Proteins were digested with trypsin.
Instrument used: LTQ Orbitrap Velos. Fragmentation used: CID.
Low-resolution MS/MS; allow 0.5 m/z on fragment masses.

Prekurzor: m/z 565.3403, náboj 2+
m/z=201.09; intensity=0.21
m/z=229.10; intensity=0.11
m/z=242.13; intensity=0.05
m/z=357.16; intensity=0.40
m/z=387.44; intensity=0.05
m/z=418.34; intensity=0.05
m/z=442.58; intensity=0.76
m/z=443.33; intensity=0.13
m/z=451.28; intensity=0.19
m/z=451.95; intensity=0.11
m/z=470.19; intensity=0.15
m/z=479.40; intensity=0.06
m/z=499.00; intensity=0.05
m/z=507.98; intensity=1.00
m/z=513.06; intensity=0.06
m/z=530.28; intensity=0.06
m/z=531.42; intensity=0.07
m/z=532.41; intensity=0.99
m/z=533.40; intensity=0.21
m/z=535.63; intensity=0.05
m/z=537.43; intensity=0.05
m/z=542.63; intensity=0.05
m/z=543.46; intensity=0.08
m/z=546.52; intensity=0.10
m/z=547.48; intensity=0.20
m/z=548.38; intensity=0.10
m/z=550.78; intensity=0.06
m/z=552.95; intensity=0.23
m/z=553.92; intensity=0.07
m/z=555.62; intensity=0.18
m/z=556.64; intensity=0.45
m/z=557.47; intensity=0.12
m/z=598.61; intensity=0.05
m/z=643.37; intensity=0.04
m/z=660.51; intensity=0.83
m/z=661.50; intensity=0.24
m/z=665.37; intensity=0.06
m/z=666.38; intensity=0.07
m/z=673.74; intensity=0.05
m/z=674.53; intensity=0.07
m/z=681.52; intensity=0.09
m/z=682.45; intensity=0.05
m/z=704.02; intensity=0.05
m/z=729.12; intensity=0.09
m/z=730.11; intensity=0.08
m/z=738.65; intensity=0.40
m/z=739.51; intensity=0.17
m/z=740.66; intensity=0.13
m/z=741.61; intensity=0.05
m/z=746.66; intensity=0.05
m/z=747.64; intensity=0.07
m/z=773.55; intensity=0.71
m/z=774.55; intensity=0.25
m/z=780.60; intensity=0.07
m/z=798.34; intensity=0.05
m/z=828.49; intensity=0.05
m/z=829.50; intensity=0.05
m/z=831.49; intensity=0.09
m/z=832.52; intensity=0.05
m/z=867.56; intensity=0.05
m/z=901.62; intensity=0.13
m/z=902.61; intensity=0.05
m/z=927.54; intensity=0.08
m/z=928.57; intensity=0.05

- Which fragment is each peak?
  532.41 = y4, 660.51 = y5 +K, 773.55 = y6 +I, 387.44 = y6 2+, 901.62 = y7 +Q, 451.28 = y7 2+, 507.98 = y8 2+ +L, 229.10 = b2 +DL, 357.16 = b3 +Q, 470.19 = b4 +I, 418.34 = y3-NH3, 643.37 = y5-NH3, 201.09 = a2, 556.64 = precursor-H2O 2+, 533.40 = y4 M+1, 661.50 = y5 M+1, 774.55 = y6 M+1, 902.61 = y7 M+1

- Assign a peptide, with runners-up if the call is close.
    DLQIKPIFR	0.98